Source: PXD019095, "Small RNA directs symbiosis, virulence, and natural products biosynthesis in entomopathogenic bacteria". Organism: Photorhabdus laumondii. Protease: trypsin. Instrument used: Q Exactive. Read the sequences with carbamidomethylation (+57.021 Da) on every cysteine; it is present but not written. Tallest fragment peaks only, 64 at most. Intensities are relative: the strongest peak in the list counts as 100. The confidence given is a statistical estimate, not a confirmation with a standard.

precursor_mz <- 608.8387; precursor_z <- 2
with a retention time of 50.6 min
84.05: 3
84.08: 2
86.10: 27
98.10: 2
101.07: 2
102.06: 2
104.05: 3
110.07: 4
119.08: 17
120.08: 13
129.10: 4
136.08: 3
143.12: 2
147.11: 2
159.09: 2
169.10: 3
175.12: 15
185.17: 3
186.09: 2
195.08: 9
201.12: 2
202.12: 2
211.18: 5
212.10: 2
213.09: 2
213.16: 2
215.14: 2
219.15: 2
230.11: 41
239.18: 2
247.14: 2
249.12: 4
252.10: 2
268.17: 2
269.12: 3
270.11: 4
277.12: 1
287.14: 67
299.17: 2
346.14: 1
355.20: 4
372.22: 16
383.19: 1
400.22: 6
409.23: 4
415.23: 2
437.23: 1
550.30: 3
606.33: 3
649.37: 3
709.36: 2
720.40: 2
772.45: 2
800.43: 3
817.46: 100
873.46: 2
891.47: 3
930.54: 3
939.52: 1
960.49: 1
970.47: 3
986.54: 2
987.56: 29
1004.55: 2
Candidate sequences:
- TQGIPAVFLDR - 99%
Modifications: none
Elemental formula: C55H89N15O16
Theoretical neutral mass: 1215.6612 Da
Mass error: +1.4 ppm
Explained intensity: 78%
Protein match: D-glycero-beta-D-manno-heptose-1,7-bisphosphate 7-phosphatase (gmhB1, Q7N8M1)
Residues: 2-12
Neutral mass: 1215.663 Da
Order not fixed by the main ion series: T1-Q2, F8-D10
Fragment matches: 84.05 imm Q-NH3 | 86.10 imm L/I | 101.07 imm Q | 120.08 imm F | 169.10 internal PA | 175.12 y1 | 186.09 internal QG | 202.12 a2 | 212.10 b2-H2O | 213.09 b2-NH3 | 219.15 internal VF-CO | 230.11 b2 | 247.14 internal VF | 268.17 internal GIP | 269.12 b3-H2O | 270.11 b3-NH3 | 287.14 b3 | 299.17 internal QGI | 372.22 a4 | 383.19 b4-NH3 | 400.22 b4 | 409.23 y7(2+) | 415.23 internal PAVF | 550.30 y4 | 649.37 y5 | 720.40 y6 | 800.43 y7-NH3 | 817.46 y7 | 930.54 y8 | 987.56 y9